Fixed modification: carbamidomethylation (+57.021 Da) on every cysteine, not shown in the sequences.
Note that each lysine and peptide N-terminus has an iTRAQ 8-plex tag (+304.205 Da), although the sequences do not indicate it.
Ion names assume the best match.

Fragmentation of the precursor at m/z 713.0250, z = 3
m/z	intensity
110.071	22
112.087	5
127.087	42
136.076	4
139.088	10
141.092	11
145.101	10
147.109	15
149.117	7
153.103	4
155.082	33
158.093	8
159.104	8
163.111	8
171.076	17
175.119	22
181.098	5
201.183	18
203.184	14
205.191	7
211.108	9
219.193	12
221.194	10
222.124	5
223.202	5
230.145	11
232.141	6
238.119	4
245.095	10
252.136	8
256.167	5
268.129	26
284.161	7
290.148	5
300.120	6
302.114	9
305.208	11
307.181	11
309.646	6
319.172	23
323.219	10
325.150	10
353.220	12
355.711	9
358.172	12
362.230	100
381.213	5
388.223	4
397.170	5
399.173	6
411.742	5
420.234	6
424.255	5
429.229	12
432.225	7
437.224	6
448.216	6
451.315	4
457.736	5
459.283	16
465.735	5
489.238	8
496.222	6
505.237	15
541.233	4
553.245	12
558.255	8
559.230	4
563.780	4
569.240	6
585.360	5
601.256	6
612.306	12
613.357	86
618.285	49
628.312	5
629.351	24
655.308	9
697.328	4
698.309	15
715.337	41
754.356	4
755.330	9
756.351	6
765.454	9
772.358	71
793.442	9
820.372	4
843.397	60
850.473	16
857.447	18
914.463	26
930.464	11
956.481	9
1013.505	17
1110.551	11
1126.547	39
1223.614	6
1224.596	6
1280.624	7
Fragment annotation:
mz,ion
112.087,immonium R-NH3
127.087,internal PG-CO
155.082,internal PG
158.093,y1-NH3
171.076,internal P[+15.9949]G
175.119,y1
211.108,internal PP[+15.9949]
232.141,y2
245.095,internal PM[+15.9949]
252.136,internal PPG
268.129,internal GPP[+15.9949]
284.161,internal P[+15.9949]GL
300.120,internal P[+15.9949]GE
309.646,y6²⁺
319.172,y3
325.150,internal GPP[+15.9949]G
358.172,y7²⁺
362.230,b1
381.213,internal PP[+15.9949]GL
397.170,internal PP[+15.9949]GE
399.173,internal PGPM[+15.9949]
448.216,y4
459.283,b2
496.222,internal PPGPM[+15.9949]
505.237,y5
553.245,internal PPGPM[+15.9949]G
563.780,y12²⁺
569.240,internal PM[+15.9949]GPP[+15.9949]G
601.256,y6-NH3
612.306,y13²⁺
613.357,b4
618.285,y6
697.328,y7-H2O
698.309,y7-NH3
715.337,y7
754.356,y8-H2O
755.330,y8-NH3
772.358,y8
843.397,y9
850.473,b7-CH4SO
857.447,b6
914.463,b7
956.481,y10
1013.505,y11
1126.547,y12
1223.614,y13
1280.624,y14
Call: GPPGPM[+15.9949]GPP[+15.9949]GLAGPP[+15.9949]GESGR
Confidence: 0.70
Runners-up: GPP[+15.9949]GPMGPP[+15.9949]GLAGPP[+15.9949]GESGR (0.15); GPPGP[+15.9949]MGPP[+15.9949]GLAGPP[+15.9949]GESGR (0.05)

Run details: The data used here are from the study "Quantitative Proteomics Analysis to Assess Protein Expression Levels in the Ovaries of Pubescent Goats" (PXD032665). Organism of origin: Capra hircus. Conditions of this sample: strain: Anhui white goat; material: ovary; itraq mix: prepubertal and pubertal ovaries. Protease for the digest: trypsin. Spectrometer: Q Exactive HF.